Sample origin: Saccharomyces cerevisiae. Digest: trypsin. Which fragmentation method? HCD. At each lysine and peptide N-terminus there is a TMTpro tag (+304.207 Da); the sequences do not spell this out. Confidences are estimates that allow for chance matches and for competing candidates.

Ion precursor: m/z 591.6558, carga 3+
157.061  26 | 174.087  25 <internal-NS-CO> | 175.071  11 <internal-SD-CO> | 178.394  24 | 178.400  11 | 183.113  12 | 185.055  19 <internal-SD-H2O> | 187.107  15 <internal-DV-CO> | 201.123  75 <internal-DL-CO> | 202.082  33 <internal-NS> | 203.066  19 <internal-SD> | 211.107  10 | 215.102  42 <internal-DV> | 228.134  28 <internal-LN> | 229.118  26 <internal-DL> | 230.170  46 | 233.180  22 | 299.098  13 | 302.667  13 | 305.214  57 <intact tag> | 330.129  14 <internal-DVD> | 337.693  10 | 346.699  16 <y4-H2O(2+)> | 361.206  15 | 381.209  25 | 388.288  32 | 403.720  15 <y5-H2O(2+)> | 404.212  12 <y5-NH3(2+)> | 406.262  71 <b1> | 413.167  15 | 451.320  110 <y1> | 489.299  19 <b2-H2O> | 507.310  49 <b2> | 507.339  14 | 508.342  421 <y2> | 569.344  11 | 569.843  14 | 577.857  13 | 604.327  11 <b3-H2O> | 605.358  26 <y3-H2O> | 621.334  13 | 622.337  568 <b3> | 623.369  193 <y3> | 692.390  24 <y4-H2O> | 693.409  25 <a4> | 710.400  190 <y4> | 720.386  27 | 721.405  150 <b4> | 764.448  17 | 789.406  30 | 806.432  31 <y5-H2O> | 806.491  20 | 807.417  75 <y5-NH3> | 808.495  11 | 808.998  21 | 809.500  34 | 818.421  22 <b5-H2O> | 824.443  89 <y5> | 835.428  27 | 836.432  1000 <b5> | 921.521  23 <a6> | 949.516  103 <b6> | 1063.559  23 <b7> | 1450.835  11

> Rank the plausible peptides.
TTDVDLNSDGK (confidence 99%)

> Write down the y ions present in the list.
y1, y2, y3, y4 and y5.

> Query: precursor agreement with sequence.
That is an error of +0.4 ppm, since the calculated m/z is 591.6556.